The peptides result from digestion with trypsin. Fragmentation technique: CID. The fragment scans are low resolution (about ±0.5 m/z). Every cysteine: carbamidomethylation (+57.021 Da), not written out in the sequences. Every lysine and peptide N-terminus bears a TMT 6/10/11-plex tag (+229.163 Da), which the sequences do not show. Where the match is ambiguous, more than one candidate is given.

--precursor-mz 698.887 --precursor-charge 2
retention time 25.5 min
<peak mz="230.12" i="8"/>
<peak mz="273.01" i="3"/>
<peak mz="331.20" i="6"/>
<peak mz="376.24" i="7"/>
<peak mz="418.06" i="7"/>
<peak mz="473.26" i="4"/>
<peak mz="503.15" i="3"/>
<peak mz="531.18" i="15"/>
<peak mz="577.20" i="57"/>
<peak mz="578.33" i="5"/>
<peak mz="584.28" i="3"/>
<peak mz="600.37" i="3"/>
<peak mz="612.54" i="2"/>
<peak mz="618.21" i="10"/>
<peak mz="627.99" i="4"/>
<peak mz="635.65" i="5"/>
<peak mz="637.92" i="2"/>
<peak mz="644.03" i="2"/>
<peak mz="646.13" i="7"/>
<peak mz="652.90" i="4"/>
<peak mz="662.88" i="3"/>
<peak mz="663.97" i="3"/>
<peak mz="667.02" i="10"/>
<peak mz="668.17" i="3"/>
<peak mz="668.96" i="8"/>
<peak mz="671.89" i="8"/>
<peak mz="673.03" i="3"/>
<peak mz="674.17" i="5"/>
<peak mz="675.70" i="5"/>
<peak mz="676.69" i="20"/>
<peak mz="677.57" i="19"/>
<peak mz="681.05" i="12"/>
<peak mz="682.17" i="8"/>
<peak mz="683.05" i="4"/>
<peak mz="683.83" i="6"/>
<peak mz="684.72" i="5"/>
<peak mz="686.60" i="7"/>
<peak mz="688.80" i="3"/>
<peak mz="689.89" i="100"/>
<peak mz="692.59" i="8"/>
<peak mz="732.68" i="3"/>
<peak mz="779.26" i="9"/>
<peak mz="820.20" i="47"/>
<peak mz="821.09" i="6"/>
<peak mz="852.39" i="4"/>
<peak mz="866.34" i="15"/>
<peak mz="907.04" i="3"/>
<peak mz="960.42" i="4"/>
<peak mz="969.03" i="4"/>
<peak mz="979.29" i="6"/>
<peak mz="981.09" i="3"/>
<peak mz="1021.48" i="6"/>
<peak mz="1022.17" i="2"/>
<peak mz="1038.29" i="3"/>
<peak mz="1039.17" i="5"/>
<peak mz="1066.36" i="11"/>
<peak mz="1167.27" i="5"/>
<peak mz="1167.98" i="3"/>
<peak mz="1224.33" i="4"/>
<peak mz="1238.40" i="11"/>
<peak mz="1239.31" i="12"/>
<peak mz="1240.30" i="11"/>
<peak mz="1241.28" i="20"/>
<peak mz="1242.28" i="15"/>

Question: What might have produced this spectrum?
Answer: TSLSSDSNK, 0.99

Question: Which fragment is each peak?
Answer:
b1	331.20
y1	376.24
b2	418.06
a3	503.15
b3	531.18
y3	577.20
y3 13C	578.33
b4	618.21
y4-H2O	674.17
parent-H2O++	689.89
y5	779.26
b6	820.20
b6 13C	821.09
y6	866.34
y7	979.29
b8	1021.48
y8	1066.36

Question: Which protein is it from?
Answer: Lysosomal-trafficking regulator (Lyst, P97412), residues 1629 to 1637.

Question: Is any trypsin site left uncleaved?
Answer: There are none.

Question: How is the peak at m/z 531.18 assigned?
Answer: Assignment for m/z 531.18: b3, i.e. the first 3 residues (TSL), charge 1+.